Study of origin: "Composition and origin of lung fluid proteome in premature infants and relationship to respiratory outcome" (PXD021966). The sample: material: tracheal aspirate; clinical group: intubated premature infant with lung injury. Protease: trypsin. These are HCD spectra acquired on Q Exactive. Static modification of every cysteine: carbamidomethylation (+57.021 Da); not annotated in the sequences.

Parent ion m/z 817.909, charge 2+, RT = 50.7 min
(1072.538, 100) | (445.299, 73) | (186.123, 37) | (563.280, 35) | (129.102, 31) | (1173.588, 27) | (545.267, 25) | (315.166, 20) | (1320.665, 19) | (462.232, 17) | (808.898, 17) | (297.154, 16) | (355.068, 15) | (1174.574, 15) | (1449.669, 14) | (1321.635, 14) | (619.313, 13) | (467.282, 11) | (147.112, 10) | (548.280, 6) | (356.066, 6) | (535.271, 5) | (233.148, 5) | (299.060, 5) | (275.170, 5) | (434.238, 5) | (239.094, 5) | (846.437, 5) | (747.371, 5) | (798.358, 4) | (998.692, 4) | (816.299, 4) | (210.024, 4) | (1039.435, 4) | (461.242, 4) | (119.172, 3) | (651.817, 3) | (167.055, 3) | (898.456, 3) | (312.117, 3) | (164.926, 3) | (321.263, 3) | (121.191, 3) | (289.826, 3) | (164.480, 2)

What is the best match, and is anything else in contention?
* GKEFTPEVQASWQK [confident]

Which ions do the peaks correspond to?
y1-H2O+ = 129.102; y1+ = 147.112; b2+ = 186.123; y2+ = 275.170; b3-H2O+ = 297.154; b3+ = 315.166; a4+ = 434.238; y3+ = 461.242; b4+ = 462.232; b10-H2O++ = 535.271; b5-H2O+ = 545.267; y4+ = 548.280; b5+ = 563.280; y5+ = 619.313; y11-H2O++ = 651.817; y6+ = 747.371; precursor-H2O++ = 808.898; y7+ = 846.437; y9+ = 1072.538; y10+ = 1173.588; b11+ = 1174.574; y11+ = 1320.665